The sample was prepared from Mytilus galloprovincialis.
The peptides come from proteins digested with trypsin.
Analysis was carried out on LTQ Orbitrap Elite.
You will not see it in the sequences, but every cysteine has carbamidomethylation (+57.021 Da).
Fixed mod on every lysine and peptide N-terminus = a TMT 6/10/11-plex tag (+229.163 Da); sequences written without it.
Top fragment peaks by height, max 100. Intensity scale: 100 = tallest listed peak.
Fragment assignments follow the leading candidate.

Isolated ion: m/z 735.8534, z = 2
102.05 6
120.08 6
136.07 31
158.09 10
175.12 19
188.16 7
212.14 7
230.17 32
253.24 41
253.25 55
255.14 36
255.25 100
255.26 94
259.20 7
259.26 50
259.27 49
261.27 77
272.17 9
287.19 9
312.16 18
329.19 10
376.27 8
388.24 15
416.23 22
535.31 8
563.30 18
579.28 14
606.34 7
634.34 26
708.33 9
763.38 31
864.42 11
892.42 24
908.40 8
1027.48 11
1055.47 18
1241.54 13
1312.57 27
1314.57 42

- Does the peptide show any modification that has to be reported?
  Negative.

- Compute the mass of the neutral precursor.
  1469.692 Da = 2 × (m/z − 1.00728).

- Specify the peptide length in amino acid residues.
  Peptide length = 11 residues.

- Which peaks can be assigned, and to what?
  imm E (102.05), imm F (120.08), imm Y (136.07), y1-NH3 (158.09), y1 (175.12), intact tag (230.17), y2-NH3 (255.14), a1 (259.20), y2 (272.17), b1 (287.19), y3-NH3 (312.16), y3 (329.19), a2 (388.24), b2 (416.23), a3 (535.31), b3 (563.30), y5 (579.28), a4 (606.34), b4 (634.34), y6 (708.33), b5 (763.38), a6 (864.42), b6 (892.42), y8 (908.40), a7 (1027.48), b7 (1055.47)

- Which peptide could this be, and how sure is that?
  GEFAEEYSGPR
Conf.: 99%

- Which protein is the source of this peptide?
  Protein disulfide-isomerase (MGAL_10B041861, A0A8B6G1S8), residues 101 to 111.

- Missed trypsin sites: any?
  No missed cleavages.